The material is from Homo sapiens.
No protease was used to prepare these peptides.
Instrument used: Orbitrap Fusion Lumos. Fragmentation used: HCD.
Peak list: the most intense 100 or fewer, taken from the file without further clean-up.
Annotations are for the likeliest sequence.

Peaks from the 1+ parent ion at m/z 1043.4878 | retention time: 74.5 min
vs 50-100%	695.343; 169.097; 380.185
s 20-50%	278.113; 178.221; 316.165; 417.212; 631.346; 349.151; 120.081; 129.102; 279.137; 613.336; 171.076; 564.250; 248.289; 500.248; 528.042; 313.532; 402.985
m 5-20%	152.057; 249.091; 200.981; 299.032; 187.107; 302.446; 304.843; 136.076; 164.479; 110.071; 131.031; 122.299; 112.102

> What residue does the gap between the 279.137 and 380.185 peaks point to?
Taking the difference yields 101.048, in agreement with threonine (T), residue mass 101.048.

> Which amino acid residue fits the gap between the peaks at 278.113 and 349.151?
For a gap of 71.038, the match is alanine (A), with residue mass 71.037.

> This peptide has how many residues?
The peptide is 9 residues long.

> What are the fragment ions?
279.137 is y2, 380.185 is y3, 695.343 is y6, 278.113 is b2, 349.151 is b3, 631.346 is y6-CH4SO, 316.165 is int. PAF, 417.212 is int. PAFT, 564.250 is int. PAFTM[+15.9949], 120.081 is imm. F, 136.076 is imm. Y

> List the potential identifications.
1. NYAPAFTM[+15.9949]L [99%]

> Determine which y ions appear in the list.
y2, y3 and y6.

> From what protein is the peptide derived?
Superkiller complex protein 3 (SKIC3, Q6PGP7), residues 978 to 986.